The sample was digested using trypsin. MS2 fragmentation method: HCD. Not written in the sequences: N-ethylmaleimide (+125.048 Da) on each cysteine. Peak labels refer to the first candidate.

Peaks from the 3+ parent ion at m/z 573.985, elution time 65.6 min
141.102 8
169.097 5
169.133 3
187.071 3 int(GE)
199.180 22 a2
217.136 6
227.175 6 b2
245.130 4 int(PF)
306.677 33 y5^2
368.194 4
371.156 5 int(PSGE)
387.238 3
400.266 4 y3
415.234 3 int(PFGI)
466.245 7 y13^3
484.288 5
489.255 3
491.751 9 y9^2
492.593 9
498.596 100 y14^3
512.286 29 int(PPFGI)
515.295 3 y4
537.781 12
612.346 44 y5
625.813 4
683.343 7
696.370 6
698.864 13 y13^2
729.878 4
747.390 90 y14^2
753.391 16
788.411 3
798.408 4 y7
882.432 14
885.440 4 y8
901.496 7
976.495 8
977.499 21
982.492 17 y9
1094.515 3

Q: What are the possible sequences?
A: LIPPFGIPSGEPDRPK [0.99]